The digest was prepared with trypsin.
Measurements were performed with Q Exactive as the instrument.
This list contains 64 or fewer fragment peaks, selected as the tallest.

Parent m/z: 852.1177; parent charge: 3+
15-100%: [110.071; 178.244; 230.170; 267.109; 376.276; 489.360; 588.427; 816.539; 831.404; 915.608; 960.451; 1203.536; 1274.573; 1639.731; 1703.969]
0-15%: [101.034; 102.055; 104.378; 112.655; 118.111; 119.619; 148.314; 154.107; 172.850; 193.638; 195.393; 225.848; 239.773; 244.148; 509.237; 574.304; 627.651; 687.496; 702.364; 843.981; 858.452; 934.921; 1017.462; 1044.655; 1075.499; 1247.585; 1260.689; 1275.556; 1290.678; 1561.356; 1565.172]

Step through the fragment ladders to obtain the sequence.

From precursor m/z 852.1177 and charge 3+, the neutral mass comes to 2553.331 Da.

Start at 19.018 (water plus a proton) and follow the y series from the C-terminus:
y1 376.276: +357.258 = K(+229.16)
y2 489.360: +113.084 = L/I
y3 588.427: +99.067 = V
y4 687.496: +99.069 = V
y5 816.539: +129.043 = E
y6 915.608: +99.069 = V
y7 1044.655: +129.047 = E
Step from the last y ion to MH+: 1509.68 = an unresolved gap

With a proton (1.007) as the starting point, the b ladder from the N-terminus reads:
b? 574.304: +573.297 = an unresolved gap
b? 702.364: +128.060 = Q
b? 831.404: +129.040 = E
b? 960.451: +129.047 = E
b? 1017.462: +57.011 = G
b? 1203.536: +186.074 = possibly W, or A + D, or E + G (order not shown)
b? 1274.573: +71.037 = A
b? 1639.731: +365.158 = an unresolved gap

Across the two ladders, b 1274.573 to the complement of y 1044.655: 236.12 = possibly H + V (order not shown)

What the steps support is {573.297}QEEG{186.074}A{236.12}EVEVVLK(+229.16); they leave the rest open. L is written for L/I.

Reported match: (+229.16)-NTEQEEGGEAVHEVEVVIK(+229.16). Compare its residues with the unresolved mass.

- (+229.16)-NTE: calculated 573.296, observed 573.297
- GE: calculated 186.064, observed 186.074
- VH: calculated 236.127, observed 236.12
The whole peptide comes to 2553.333 Da, against 2553.331 measured.

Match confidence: 0.99
Peak assignments: {"110.07": "immonium H", "230.17": "cleaved tag", "376.28": "y1", "1274.57": "b10", "915.61": "y6", "1203.54": "b9", "960.45": "b6", "489.36": "y2", "588.43": "y3", "816.54": "y5", "831.40": "b5", "1639.73": "b13", "267.11": "internal-HE", "1044.66": "y7", "574.30": "b3", "687.50": "y4", "702.36": "b4", "1017.46": "b7", "102.06": "immonium E"}